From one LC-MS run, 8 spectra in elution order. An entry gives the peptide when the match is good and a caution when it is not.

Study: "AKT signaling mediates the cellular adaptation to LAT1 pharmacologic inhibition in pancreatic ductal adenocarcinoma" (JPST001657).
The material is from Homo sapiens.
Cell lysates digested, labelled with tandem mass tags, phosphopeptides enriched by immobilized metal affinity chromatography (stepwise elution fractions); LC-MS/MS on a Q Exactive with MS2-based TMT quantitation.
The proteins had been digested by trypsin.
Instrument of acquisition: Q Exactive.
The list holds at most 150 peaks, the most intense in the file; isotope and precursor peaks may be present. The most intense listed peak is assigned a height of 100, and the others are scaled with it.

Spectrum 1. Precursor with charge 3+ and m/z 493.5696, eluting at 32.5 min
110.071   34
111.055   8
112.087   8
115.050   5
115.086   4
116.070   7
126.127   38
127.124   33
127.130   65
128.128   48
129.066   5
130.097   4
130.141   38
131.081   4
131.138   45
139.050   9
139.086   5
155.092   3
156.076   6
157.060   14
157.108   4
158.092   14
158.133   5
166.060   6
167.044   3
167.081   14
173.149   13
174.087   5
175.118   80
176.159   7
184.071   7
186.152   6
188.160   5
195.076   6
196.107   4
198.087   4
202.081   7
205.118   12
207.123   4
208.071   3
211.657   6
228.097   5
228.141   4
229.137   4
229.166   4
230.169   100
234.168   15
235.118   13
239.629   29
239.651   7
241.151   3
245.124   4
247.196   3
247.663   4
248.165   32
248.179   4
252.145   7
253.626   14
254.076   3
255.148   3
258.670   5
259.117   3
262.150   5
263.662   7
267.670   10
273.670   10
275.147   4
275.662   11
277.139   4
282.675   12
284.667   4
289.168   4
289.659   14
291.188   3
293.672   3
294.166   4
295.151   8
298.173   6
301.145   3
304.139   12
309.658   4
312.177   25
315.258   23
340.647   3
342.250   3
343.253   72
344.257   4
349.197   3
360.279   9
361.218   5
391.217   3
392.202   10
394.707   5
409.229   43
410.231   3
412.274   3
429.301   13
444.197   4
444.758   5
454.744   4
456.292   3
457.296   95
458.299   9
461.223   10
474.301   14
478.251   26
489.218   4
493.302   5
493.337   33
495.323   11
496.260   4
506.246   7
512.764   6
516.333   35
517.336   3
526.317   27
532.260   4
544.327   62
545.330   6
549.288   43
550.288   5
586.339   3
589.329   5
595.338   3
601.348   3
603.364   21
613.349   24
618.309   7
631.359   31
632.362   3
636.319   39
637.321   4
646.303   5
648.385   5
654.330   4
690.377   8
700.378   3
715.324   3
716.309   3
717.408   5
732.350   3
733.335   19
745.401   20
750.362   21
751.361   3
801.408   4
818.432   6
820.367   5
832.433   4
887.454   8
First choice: (tmt)-LNSSNSAS(ph)PHR (prob. 99%)
Mass error: -0.5 ppm
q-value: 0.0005
Precursor neutral mass: 1477.687 Da
Residues the ladder does not order: A7-S8
Fragment assignments: y1+ 175.12; y2+ 312.18; y3+ 409.23; y3++ 205.12; b1+ 343.25; b2+ 457.30; b3+ 544.33; b4+ 631.36; b5+ 745.40; b6+ 832.43; y1-H2O+ 157.11; y1-NH3+ 158.09; y2-H2O+ 294.17; y2-NH3+ 295.15; y3-H2O+ 391.22; y3-NH3+ 392.20; y4-H3PO4+ 478.25; y4-H3PO4++ 239.63; y5-H3PO4+ 549.29; y5-H3PO4++ 275.15; y6-H3PO4+ 636.32; y7-H3PO4+ 750.36; b3-H2O+ 526.32; b4-H2O+ 613.35; a1+ 315.26; a2+ 429.30; a3+ 516.33; a4+ 603.36; a5+ 717.41; int. NS-CO 174.09; int. NS-H2O 184.07; int. NS 202.08; int. PH-CO 207.12; int. PH 235.12; imm H 110.07; imm R-NH3 112.09; intact tag 230.17; reporter ion 126.13; reporter ion 127.12; reporter ion 127.13; reporter ion 128.13; reporter ion 130.14; reporter ion 131.14; b1+ 13C 344.26; y3+ 13C 410.23; b2+ 13C 458.30; a3+ 13C 517.34; b3+ 13C 545.33; y5-H3PO4+ 13C 550.29; b4+ 13C 632.36; y6-H3PO4+ 13C 637.32; y7-H3PO4+ 13C 751.36

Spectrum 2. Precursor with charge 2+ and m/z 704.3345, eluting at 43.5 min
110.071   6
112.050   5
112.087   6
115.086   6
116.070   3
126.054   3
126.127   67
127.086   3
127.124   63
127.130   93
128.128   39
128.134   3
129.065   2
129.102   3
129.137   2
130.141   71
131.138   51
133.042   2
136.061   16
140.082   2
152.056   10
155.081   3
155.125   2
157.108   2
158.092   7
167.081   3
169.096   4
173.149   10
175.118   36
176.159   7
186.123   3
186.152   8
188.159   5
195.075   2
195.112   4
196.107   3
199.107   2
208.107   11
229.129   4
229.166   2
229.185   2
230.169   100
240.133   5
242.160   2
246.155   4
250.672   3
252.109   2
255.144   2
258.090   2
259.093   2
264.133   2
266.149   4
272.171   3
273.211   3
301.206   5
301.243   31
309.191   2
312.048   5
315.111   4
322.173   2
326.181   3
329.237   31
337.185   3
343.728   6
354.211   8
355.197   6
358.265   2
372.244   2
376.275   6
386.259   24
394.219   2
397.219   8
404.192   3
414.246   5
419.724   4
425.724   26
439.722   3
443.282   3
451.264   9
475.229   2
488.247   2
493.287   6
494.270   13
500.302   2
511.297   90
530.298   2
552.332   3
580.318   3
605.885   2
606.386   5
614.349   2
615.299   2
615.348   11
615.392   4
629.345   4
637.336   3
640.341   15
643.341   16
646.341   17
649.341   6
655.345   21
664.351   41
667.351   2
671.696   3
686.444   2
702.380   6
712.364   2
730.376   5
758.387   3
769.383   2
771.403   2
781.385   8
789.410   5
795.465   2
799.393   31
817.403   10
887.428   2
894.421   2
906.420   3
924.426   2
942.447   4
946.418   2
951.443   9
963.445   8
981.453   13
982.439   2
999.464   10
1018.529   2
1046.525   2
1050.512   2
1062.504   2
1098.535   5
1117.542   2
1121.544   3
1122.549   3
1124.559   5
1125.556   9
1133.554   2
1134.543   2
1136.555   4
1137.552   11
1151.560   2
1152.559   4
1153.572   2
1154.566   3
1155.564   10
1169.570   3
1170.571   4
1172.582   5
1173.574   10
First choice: (tmt)-VGPC(cam)SS(ph)PPAAR (prob. 99%)
Mass error: -2.6 ppm
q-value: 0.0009
Precursor neutral mass: 1406.654 Da
Residues the ladder does not order: P3-C4, P8-A9
Fragment assignments: y1+ 175.12; y2+ 246.16; y4+ 414.25; y5+ 511.30; b1+ 329.24; b2+ 386.26; b4+ 643.34; b5+ 730.38; y1-H2O+ 157.11; y1-NH3+ 158.09; y2-NH3+ 229.13; y4-NH3+ 397.22; y5-NH3+ 494.27; y6-H3PO4+ 580.32; y7-H3PO4+ 667.35; y9-H3PO4+ 924.43; y10-H3PO4+ 981.45; b5-H2O+ 712.36; b6-H3PO4+ 799.39; a1+ 301.24; a2+ 358.27; a4+ 615.35; a5+ 702.38; parent-H3PO4++ 655.35; int. PAA 240.13; int. PPA 266.15; int. GPC(cam) 315.11; int. PPAA 337.19; imm R-NH3 112.09; imm C(cam) 133.04; intact tag 230.17; reporter ion 126.13; reporter ion 127.12; reporter ion 127.13; reporter ion 128.13; reporter ion 128.13; reporter ion 129.14; reporter ion 130.14; reporter ion 131.14

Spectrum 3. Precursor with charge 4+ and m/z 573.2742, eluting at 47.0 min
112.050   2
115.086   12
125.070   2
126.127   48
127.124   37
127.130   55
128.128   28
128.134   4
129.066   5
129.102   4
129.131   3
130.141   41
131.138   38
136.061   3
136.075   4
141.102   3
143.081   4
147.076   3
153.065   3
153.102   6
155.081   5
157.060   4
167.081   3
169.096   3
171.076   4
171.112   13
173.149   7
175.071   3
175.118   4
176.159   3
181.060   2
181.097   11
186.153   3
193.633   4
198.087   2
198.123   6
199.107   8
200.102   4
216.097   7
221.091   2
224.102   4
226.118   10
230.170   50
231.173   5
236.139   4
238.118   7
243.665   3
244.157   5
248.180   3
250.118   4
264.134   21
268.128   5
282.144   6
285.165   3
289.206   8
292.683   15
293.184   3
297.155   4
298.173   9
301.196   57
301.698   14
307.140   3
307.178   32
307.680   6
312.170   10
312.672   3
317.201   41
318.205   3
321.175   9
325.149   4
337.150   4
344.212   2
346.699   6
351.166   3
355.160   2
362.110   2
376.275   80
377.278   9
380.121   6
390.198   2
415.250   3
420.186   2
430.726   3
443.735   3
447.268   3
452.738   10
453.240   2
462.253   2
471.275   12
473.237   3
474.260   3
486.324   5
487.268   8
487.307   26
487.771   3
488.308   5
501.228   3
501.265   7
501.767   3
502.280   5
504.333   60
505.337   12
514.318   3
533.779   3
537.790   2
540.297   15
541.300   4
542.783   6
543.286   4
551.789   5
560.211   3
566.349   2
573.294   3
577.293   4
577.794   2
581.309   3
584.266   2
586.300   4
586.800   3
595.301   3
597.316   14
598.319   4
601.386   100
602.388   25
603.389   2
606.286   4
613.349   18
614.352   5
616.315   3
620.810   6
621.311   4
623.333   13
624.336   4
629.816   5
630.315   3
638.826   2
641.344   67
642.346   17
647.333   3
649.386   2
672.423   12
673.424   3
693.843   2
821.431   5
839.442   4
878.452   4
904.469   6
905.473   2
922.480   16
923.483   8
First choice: (tmt)-SPGS(ph)TPTT(ph)PTSSQAPQK(tmt) (prob. 35%); or (tmt)-SPGST(ph)PTT(ph)PTSSQAPQK(tmt) (prob. 30%); or (tmt)-SPGS(ph)TPTTPT(ph)SSQAPQK(tmt) (prob. 5%); or (tmt)-SPGS(ph)TPTTPTS(ph)SQAPQK(tmt) (prob. 5%)
The peaks do not settle the modification site.
Precursor neutral mass: 2289.068 Da
Fragment assignments, assuming the first: y1+ 376.28; y2+ 504.33; y3+ 601.39; y3++ 301.20; y4+ 672.42; b1+ 317.20; b3+ 471.28; y2-H2O+ 486.32; y2-NH3+ 487.31; y2-NH3++ 244.16; y3-NH3++ 292.68; b4-H3PO4+ 540.30; b5-H3PO4+ 641.34; b7-H3PO4+ 839.44; a1+ 289.21; int. AP-CO 141.10; int. SS-CO 147.08; int. PG 155.08; int. SS-H2O 157.06; int. AP 169.10; int. TP-CO 171.11; int. SS 175.07; int. TP-H2O 181.10; int. SQ-H2O 198.09; int. PQ-CO 198.12; int. TP 199.11; int. QA 200.10; int. SQ 216.10; int. PQ 226.12; int. QAP 297.16; int. PTT(ph)-H2O 362.11; int. PTT(ph) 380.12; int. PTSSQ 501.23; intact tag 230.17; reporter ion 126.13; reporter ion 127.12; reporter ion 127.13; reporter ion 128.13; reporter ion 128.13; reporter ion 129.13; reporter ion 130.14; reporter ion 131.14; intact tag 13C 231.17; y3-NH3++ 13C 293.18; y3++ 13C 301.70; b1+ 13C 318.21; y1+ 13C 377.28; y2-NH3+ 13C 488.31; y2+ 13C 505.34; b4-H3PO4+ 13C 541.30; y3+ 13C 602.39; y3+ 13C2 603.39; b5-H3PO4+ 13C 642.35; y4+ 13C 673.42

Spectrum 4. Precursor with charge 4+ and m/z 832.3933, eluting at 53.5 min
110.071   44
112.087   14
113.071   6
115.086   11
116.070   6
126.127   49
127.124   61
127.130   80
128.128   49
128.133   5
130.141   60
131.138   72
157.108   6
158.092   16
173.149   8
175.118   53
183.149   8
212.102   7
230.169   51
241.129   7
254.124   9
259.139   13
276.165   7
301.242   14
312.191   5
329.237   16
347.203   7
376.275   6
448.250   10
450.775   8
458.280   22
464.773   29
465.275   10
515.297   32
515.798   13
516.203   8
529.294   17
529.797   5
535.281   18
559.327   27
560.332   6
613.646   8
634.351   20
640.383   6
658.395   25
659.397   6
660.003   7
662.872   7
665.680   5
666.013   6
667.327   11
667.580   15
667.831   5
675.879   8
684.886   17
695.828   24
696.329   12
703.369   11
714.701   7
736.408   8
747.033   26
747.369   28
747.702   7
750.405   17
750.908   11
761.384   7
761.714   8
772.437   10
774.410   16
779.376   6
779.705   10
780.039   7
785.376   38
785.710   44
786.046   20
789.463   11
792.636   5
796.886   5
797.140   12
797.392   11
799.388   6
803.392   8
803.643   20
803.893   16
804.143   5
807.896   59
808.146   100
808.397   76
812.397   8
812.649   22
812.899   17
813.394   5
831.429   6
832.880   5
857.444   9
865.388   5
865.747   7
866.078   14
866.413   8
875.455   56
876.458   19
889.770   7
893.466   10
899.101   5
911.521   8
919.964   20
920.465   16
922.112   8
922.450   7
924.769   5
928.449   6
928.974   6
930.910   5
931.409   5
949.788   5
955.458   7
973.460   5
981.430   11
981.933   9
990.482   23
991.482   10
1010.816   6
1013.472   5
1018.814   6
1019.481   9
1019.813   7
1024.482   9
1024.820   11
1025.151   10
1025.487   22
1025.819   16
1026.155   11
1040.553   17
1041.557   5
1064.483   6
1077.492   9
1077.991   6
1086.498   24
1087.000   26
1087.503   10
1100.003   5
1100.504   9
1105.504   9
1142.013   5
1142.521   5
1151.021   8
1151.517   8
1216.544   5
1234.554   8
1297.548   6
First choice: (tmt)-VETVNREPLTMHSDREDDTAS(ph)VSTATR (prob. 98%)
Mass error: -0.2 ppm
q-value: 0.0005
Precursor neutral mass: 3325.544 Da
Residues the ladder does not order: P8-T10, H12-D14, E16-D17, T19-S21
Fragment assignments: y1+ 175.12; y2+ 276.17; y3+ 347.20; y4+ 448.25; y5+ 535.28; y6+ 634.35; b1+ 329.24; b2+ 458.28; b3+ 559.33; b4+ 658.40; b5+ 772.44; b6++ 464.77; b7++ 529.29; b10++ 684.89; b11++ 750.41; b14++ 919.96; b14+++ 613.65; b15+++ 665.68; b17+++ 747.03; b18+++ 785.38; y1-H2O+ 157.11; y1-NH3+ 158.09; y2-NH3+ 259.14; y7-H3PO4+ 703.37; y8-H3PO4+ 774.41; y9-H3PO4+ 875.46; y10-H3PO4+ 990.48; y11-H3PO4+ 1105.50; y12-H3PO4+ 1234.55; y13-H3PO4++ 695.83; y16-H3PO4++ 865.39; y17-H3PO4++ 930.91; y18-H3PO4++ 981.43; y20-H3PO4++ 1086.50; y21-H3PO4++ 1151.02; b4-H2O+ 640.38; b7-NH3+ 1040.55; b10-H2O++ 675.88; a1+ 301.24; parent-H3PO4++++ 807.90; int. PLT 312.19; int. DRED 516.20; imm H 110.07; imm R-NH3 112.09; intact tag 230.17; reporter ion 126.13; reporter ion 127.12; reporter ion 127.13; reporter ion 128.13; reporter ion 128.13; reporter ion 130.14; reporter ion 131.14; b6++ 13C 465.28; b7++ 13C 529.80; b3+ 13C 560.33; b4+ 13C 659.40; b15+++ 13C 666.01; y13-H3PO4++ 13C 696.33; b17+++ 13C 747.37; b17+++ 13C2 747.70; b11++ 13C 750.91; b18+++ 13C 785.71; b18+++ 13C2 786.05; parent-H3PO4++++ 13C 808.15; parent-H3PO4++++ 13C2 808.40; y9-H3PO4+ 13C 876.46; b14++ 13C 920.47; y17-H3PO4++ 13C 931.41; y18-H3PO4++ 13C 981.93; y10-H3PO4+ 13C 991.48; b7-NH3+ 13C 1041.56; y20-H3PO4++ 13C 1087.00; y20-H3PO4++ 13C2 1087.50; y21-H3PO4++ 13C 1151.52

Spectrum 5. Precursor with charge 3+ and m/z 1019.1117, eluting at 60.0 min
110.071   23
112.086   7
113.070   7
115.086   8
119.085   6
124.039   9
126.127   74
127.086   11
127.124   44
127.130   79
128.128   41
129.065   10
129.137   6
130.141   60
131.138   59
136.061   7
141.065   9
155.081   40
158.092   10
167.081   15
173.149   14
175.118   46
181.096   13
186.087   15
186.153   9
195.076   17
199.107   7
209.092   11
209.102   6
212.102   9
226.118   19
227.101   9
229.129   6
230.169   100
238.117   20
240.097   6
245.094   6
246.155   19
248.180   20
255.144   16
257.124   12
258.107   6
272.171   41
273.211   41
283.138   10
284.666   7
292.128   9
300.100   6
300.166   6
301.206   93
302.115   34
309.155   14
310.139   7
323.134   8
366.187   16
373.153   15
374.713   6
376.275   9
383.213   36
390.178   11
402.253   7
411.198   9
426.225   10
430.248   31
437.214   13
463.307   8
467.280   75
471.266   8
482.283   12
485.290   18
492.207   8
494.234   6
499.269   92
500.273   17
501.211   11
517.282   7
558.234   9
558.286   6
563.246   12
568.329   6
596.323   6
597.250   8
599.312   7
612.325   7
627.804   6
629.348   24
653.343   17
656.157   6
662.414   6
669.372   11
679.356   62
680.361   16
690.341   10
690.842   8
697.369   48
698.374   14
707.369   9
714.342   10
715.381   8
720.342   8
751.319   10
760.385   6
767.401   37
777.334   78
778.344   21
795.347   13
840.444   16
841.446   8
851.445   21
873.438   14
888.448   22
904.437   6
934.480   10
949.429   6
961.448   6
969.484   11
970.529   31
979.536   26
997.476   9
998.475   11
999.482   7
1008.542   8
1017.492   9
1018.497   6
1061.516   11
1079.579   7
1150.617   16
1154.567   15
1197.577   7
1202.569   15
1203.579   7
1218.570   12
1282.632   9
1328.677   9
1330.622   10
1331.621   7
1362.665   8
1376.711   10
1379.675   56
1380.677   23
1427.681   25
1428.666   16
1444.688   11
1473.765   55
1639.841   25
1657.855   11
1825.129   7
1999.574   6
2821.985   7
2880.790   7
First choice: (tmt)-AES(ph)PTPGM(ox)AQGM(ox)EPGAGQEGAMFVHAR (prob. 99%)
Mass error: -3.4 ppm
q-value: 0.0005
Precursor neutral mass: 3054.313 Da
Residues the ladder does not order: P4-T5, P6-E13, G15-A16, G17-Q18, G20-A21
Fragment assignments: y1+ 175.12; y2+ 246.16; y3+ 383.21; y4+ 482.28; y5+ 629.35; y6+ 760.39; y8+ 888.45; y9+ 1017.49; y11+ 1202.57; y13+ 1330.62; y14+ 1427.68; y14++ 714.34; b1+ 301.21; b2+ 430.25; b3+ 597.25; b5+ 795.35; y1-NH3+ 158.09; y2-NH3+ 229.13; y3-NH3+ 366.19; y5-NH3+ 612.33; b3-H3PO4+ 499.27; b4-H3PO4+ 596.32; b5-H3PO4+ 697.37; b5-H2O+ 777.33; b7-H3PO4+ 851.45; b8-H3PO4+ 998.48; b10-H3PO4+ 1197.58; a1+ 273.21; a2+ 402.25; int. GAG 186.09; int. PGA 226.12; int. EGA-H2O 240.10; int. AQG 257.12; int. EGA 258.11; int. PGAG 283.14; int. PGM(ox) 302.12; int. PGM(ox)A 373.15; int. PGAGQ 411.20; int. PGM(ox)AQ 501.21; int. PGM(ox)AQG 558.23; imm H 110.07; imm R-NH3 112.09; intact tag 230.17; reporter ion 126.13; reporter ion 127.12; reporter ion 127.13; reporter ion 128.13; reporter ion 129.14; reporter ion 130.14; reporter ion 131.14; b3-H3PO4+ 13C 500.27; b5-H3PO4+ 13C 698.37; b5-H2O+ 13C 778.34; b8-H3PO4+ 13C 999.48; y9+ 13C 1018.50; y11+ 13C 1203.58; y13+ 13C 1331.62

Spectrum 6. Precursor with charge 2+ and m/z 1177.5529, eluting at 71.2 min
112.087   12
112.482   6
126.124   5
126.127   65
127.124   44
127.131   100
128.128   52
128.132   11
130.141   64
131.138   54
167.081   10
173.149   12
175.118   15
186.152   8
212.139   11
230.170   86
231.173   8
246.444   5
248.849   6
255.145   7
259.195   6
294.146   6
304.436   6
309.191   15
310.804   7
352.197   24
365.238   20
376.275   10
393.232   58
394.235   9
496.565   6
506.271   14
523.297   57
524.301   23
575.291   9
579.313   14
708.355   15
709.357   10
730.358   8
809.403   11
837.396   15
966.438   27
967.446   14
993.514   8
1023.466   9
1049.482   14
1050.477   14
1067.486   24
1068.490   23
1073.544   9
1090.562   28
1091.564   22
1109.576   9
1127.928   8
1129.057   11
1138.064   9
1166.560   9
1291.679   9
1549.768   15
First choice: (tmt)-YWEEETVPTTAGAS(ph)PGPPR (prob. 75%); or (tmt)-YWEEETVPT(ph)TAGASPGPPR (prob. 10%); or (tmt)-YWEEETVPTT(ph)AGASPGPPR (prob. 10%)
The peaks do not settle the modification site.
Precursor neutral mass: 2353.091 Da
Fragment assignments, assuming the first: y1+ 175.12; y5+ 523.30; b1+ 393.23; b2+ 579.31; b3+ 708.36; b4+ 837.40; b5+ 966.44; b6+ 1067.49; b7+ 1166.56; y2-NH3+ 255.15; y3-NH3+ 352.20; y5-NH3+ 506.27; y11-H3PO4+ 993.51; y12-H3PO4+ 1090.56; b6-H2O+ 1049.48; a1+ 365.24; a4+ 809.40; imm R-NH3 112.09; intact tag 230.17; reporter ion 126.12; reporter ion 126.13; reporter ion 127.12; reporter ion 127.13; reporter ion 128.13; reporter ion 128.13; reporter ion 130.14; reporter ion 131.14; intact tag 13C 231.17; b1+ 13C 394.24; y5+ 13C 524.30; b3+ 13C 709.36; b5+ 13C 967.45; b6-H2O+ 13C 1050.48; b6+ 13C 1068.49; y12-H3PO4+ 13C 1091.56

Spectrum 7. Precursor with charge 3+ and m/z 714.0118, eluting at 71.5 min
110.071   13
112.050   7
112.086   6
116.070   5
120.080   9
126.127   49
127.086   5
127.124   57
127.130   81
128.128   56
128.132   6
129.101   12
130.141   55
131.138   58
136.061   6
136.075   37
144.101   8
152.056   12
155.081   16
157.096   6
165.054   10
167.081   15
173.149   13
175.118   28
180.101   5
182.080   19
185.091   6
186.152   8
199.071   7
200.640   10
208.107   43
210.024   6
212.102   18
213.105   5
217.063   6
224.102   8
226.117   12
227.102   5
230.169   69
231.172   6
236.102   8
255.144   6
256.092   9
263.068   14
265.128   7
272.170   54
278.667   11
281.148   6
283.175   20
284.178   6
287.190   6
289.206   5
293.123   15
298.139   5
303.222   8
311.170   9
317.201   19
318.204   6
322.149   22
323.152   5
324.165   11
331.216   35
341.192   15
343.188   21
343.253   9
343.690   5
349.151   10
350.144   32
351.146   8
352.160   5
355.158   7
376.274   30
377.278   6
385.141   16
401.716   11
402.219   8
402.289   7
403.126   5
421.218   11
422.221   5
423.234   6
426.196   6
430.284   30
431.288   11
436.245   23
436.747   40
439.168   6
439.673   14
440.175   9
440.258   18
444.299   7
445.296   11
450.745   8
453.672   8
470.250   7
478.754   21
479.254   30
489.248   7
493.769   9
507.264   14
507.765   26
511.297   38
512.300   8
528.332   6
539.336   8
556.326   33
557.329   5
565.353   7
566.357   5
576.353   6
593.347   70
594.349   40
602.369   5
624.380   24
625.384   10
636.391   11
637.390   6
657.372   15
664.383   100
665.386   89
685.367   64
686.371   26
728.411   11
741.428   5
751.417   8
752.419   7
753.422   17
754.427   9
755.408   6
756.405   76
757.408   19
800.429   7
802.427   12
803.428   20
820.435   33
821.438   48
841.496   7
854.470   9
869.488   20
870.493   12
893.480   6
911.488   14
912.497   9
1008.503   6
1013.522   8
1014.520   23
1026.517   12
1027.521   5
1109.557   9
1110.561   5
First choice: (tmt)-TPQEAIM(ox)DGTEIAVS(ph)PR (prob. 99%)
Mass error: +0.6 ppm
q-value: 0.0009
Precursor neutral mass: 2139.014 Da
Residues the ladder does not order: P2-Q3, M7-V14
Fragment assignments: y1+ 175.12; y2+ 272.17; y3+ 439.17; b1+ 331.22; b3+ 556.33; b4+ 685.37; b5+ 756.41; b6+ 869.49; y2-NH3+ 255.14; y3-H3PO4+ 341.19; y4-H3PO4+ 440.26; y5-H3PO4+ 511.30; y6-H3PO4+ 624.38; y7-H3PO4+ 753.42; y8-H3PO4+ 854.47; y9-H3PO4+ 911.49; y10-H3PO4+ 1026.52; a1+ 303.22; a3+ 528.33; a4+ 657.37; a5+ 728.41; a6+ 841.50; int. PQE 355.16; int. PQEA 426.20; imm R-NH3 112.09; intact tag 230.17; reporter ion 126.13; reporter ion 127.12; reporter ion 127.13; reporter ion 128.13; reporter ion 128.13; reporter ion 130.14; reporter ion 131.14; intact tag 13C 231.17; y5-H3PO4+ 13C 512.30; b3+ 13C 557.33; y6-H3PO4+ 13C 625.38; b4+ 13C 686.37; y7-H3PO4+ 13C 754.43; b5+ 13C 757.41; b6+ 13C 870.49; y9-H3PO4+ 13C 912.50; y10-H3PO4+ 13C 1027.52

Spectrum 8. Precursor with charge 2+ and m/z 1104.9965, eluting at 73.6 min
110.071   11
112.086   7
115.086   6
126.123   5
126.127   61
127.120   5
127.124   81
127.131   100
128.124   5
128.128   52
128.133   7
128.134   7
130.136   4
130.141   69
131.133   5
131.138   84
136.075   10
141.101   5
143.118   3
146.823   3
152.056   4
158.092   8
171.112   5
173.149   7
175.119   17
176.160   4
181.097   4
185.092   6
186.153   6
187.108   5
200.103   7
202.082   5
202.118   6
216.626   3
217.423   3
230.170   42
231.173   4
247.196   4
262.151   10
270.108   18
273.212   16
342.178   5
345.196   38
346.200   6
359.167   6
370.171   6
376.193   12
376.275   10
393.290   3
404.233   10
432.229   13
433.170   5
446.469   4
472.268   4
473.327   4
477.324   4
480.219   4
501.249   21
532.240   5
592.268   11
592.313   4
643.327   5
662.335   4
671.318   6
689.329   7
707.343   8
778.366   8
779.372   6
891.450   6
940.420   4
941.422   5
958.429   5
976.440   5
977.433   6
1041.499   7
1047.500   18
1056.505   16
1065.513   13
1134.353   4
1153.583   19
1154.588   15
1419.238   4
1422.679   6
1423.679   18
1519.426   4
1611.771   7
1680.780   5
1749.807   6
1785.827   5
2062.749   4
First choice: (tmt)-DSSTS(ph)PGDYVLSVSENSR (prob. 60%); or (tmt)-DSS(ph)TSPGDYVLSVSENSR (prob. 20%); or (tmt)-DSST(ph)SPGDYVLSVSENSR (prob. 15%)
The peaks do not settle the modification site.
Precursor neutral mass: 2207.978 Da
Fragment assignments, assuming the first: y1+ 175.12; y2+ 262.15; y3+ 376.19; y5+ 592.27; y7+ 778.37; y8+ 891.45; y10+ 1153.58; y13+ 1422.68; b1+ 345.20; b2+ 432.23; y1-NH3+ 158.09; y3-NH3+ 359.17; b3-H2O+ 501.25; b5-H3PO4+ 689.33; b8-H3PO4+ 958.43; a2+ 404.23; int. PGD 270.11; int. PGDY 433.17; int. PGDYV 532.24; imm R-NH3 112.09; imm Y 136.08; intact tag 230.17; reporter ion 126.12; reporter ion 126.13; reporter ion 127.12; reporter ion 127.12; reporter ion 127.13; reporter ion 128.12; reporter ion 128.13; reporter ion 128.13; reporter ion 128.13; reporter ion 130.14; reporter ion 130.14; reporter ion 131.13; reporter ion 131.14; intact tag 13C 231.17; b1+ 13C 346.20; y7+ 13C 779.37; y10+ 13C 1154.59